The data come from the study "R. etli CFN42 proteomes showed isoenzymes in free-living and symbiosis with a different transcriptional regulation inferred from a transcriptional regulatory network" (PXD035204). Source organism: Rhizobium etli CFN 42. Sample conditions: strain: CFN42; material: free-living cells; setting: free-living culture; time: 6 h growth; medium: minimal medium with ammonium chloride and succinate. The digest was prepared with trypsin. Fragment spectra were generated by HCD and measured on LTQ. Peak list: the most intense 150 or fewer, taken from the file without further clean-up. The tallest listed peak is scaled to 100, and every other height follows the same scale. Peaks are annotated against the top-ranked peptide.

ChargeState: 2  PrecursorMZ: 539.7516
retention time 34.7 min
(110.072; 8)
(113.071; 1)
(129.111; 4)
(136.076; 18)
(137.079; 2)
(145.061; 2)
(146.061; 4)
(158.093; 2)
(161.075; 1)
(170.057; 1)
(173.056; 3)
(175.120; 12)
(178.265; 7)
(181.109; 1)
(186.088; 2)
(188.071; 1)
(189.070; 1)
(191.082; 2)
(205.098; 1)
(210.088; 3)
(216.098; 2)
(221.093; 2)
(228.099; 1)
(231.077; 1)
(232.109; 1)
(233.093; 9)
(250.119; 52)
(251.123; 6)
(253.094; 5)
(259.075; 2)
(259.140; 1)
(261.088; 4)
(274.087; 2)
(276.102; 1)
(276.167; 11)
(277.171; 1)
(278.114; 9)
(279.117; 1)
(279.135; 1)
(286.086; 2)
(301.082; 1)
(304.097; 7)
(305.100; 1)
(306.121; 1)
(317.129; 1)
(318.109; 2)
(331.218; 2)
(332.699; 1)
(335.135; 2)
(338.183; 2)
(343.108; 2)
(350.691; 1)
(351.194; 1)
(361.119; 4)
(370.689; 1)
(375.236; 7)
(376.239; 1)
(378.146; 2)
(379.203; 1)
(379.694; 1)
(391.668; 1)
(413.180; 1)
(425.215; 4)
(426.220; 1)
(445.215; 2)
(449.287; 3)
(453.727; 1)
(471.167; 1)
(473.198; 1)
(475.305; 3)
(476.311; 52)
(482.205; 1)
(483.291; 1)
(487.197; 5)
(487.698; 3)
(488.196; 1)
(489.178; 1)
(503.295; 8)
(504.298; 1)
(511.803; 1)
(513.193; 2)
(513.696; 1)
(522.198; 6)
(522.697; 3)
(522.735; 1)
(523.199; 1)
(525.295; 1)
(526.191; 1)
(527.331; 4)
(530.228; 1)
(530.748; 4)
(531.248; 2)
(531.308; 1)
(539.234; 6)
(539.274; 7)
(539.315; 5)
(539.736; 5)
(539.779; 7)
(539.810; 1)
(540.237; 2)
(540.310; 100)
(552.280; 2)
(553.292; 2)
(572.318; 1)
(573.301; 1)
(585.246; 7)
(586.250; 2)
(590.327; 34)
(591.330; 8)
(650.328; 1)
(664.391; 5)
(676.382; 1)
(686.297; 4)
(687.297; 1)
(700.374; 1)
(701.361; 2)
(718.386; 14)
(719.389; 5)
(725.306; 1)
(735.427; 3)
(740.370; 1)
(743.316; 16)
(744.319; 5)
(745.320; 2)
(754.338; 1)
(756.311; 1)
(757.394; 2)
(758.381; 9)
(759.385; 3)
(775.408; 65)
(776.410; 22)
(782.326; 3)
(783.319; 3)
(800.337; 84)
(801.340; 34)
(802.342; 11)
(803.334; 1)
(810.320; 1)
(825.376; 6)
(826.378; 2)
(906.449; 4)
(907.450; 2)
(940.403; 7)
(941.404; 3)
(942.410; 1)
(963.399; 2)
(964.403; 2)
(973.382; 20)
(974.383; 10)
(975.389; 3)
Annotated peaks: 775.41 (y_7); 590.33 (y_5); 776.41 (y_7 13C); 718.39 (y_6); 175.12 (y_1); 276.17 (y_2); 758.38 (y_7-NH3); 591.33 (y_5 13C); 503.30 (y_4); 375.24 (y_3); 304.10 (b_3); 719.39 (y_6 13C); 361.12 (b_4); 530.75 (precursor-H2O++); 906.45 (y_8); 173.06 (b_2); 759.39 (y_7-NH3 13C); 701.36 (y_6-NH3); 907.45 (y_8 13C); 286.09 (b_3-H2O); 531.25 (precursor-H2O++ 13C); 343.11 (b_4-H2O); 757.39 (y_7-H2O); 445.22 (y_8-NH3++); 158.09 (y_1-NH3); 145.06 (a_2); 379.69 (y_7-NH3++); 317.13 (MGQ internal); 453.73 (y_8++); 350.69 (y_6-H2O++); 276.10 (a_3); 259.14 (y_2-NH3); 489.18 (b_5); 700.37 (y_6-H2O); 379.20 (y_7-H2O++); 573.30 (y_5-NH3); 504.30 (y_4 13C); 376.24 (y_3 13C); 277.17 (y_2 13C); 803.33 (b_8); 471.17 (b_5-H2O); 351.19 (y_6-H2O++ 13C); 305.10 (b_3 13C); 572.32 (y_5-H2O)
Best match: DGMGQSQVTR (0.99)
Elemental formula: C41H71N15O17S | Calculated monoisotopic mass: 1077.4873 Da | Precursor mass error: +1.2 ppm | Explained intensity: 28% | Cleavages seen: 8 of 9 | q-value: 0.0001 | From protein: Urease subunit alpha (ureC, Q2K517) | Protein positions: 54-63 | Neutral mass: 1077.489 Da
Probable second peptide in the scan: NYGGTC(+57.02)SYR/2 at m/z 539.23, with 278.11 (b_2); 335.14 (b_3); 338.18 (y_2); 425.22 (y_3); 585.25 (y_4); 686.30 (y_5); 743.32 (y_6); 800.34 (y_7); 963.40 (y_8)